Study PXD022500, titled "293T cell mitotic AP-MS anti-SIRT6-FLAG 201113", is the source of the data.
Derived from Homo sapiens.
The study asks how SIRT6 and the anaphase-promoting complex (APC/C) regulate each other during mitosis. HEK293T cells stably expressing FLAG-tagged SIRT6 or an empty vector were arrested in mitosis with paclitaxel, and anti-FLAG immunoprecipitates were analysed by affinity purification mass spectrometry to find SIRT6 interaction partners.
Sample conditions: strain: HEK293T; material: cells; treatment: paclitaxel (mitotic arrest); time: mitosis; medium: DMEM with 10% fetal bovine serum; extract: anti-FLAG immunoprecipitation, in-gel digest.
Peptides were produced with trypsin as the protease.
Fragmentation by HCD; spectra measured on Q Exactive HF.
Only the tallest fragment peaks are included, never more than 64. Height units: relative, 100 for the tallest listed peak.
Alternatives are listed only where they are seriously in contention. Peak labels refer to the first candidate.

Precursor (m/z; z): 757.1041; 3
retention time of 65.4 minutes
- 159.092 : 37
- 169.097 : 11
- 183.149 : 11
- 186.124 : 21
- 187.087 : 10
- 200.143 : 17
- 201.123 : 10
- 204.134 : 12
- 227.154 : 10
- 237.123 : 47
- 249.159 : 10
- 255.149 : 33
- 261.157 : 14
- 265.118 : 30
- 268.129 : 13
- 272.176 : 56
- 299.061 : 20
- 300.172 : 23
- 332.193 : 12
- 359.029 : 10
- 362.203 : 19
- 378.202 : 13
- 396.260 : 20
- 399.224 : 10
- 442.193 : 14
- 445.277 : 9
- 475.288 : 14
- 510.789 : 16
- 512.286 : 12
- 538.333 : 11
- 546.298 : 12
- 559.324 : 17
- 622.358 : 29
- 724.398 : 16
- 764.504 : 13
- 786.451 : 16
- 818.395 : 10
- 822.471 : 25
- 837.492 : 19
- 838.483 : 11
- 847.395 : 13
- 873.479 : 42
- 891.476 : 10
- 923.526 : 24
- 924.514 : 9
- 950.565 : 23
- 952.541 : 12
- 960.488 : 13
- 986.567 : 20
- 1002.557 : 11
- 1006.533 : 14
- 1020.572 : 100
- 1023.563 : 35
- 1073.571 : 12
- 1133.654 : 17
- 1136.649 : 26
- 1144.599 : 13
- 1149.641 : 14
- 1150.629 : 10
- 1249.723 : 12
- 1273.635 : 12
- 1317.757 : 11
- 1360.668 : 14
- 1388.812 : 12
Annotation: 261.16 = y2, 362.20 = y3, 475.29 = y4, 622.36 = y5, 822.47 = y7, 923.53 = y8, 1020.57 = y9, 510.79 = y9^2, 1133.65 = y10, 1388.81 = y13, 300.17 = b2, 952.54 = b8, 1023.56 = b9, 512.29 = b9^2, 1136.65 = b10, 1249.72 = b11, 1002.56 = y9-18, 1006.53 = b9-17, 272.18 = a2, 201.12 = SI internal, 396.26 = PIK(+57.02) internal, 399.22 = LPTS internal, 538.33 = PIK(+57.02)AA internal, 159.09 = immonium W
Match: WLGEPIK(+57.02)AAILPTSIFLTNK
Probability: 45%
Alternative assignments: WLGE(+57.02)PIKAAILPTSIFLTNK (25%)
The peaks do not settle the modification site.
Precursor neutral mass: 2268.290 Da